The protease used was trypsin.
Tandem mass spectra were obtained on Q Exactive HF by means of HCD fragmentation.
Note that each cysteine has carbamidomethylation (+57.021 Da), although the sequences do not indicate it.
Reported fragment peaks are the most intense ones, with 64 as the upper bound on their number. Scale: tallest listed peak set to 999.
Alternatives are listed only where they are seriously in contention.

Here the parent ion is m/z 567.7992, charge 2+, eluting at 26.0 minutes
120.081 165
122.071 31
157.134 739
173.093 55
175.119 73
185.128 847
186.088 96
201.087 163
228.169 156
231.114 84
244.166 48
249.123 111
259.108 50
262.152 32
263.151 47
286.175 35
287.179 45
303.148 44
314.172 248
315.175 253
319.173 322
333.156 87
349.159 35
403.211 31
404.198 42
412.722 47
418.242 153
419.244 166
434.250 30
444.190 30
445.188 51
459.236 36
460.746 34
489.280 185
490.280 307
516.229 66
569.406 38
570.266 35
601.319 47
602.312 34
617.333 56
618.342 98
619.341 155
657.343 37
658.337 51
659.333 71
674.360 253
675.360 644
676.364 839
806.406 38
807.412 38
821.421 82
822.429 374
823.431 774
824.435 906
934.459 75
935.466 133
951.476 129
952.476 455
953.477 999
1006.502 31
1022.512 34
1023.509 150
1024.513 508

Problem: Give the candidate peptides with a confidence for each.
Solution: LAEFGQAVGSR
Probability: 0.99
Lower-ranked matches: n/a

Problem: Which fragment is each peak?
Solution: 120.08 Imm-F, 157.13 a_2, 175.12 y_1, 185.13 b_2, 262.15 y_2, 286.18 a_3, 314.17 b_3, 319.17 y_3, 333.16 internal-FGQ, 418.24 y_4, 489.28 y_5, 617.33 y_6, 674.36 y_7, 821.42 y_8

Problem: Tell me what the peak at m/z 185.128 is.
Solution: The peak at m/z 185.128 belongs to b_2, i.e. the first 2 residues (LA), charge 1+.

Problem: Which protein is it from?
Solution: Jacalin-type lectin domain-containing protein (A0A3Q2GVZ5), residues 107 to 117.

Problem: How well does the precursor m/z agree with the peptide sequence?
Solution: The calculated m/z comes out at 567.7987, for an error of +0.8 ppm.

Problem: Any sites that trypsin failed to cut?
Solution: None.